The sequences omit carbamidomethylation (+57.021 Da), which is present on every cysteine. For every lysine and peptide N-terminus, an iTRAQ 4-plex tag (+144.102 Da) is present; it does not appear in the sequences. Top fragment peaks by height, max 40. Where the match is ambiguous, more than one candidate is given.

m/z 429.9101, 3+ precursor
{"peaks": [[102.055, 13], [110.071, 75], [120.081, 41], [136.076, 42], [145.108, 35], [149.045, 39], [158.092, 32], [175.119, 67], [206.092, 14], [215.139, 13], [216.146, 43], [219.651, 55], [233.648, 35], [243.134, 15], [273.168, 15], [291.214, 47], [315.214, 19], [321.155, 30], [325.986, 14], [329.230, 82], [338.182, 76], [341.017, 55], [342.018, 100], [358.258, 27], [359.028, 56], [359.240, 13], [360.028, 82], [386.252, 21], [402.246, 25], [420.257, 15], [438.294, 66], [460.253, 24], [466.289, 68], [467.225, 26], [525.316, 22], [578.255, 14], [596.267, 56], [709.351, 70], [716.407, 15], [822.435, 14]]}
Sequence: ALHLLEEYR (prob. 99%)
Modifications: only the fixed ones
Molecular formula: C56[13C]3H94N15[15N]O16
Cleavages seen: 8 of 8
Order taken from the database: none
Ion assignments:
y1: 175.119
y2: 338.182
y3: 467.225
y4: 596.267
y5: 709.351
y6: 822.435
b1: 216.146
b2: 329.230
b3: 466.289
b3++: 233.648
y1-NH3: 158.092
y2-NH3: 321.155
y4-H2O: 578.255
b6-H2O++: 402.246
a3: 438.294
internal LE-CO: 215.139
internal LE: 243.134
imm E: 102.055
imm H: 110.071
imm Y: 136.076
tag ion: 145.108

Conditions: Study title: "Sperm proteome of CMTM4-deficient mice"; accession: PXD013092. Derived from Mus musculus. Recorded for this sample: material: sperm; itraq mix: Cmtm4 knockout and wild type. Digestion enzyme: trypsin. Spectrometer: Q Exactive.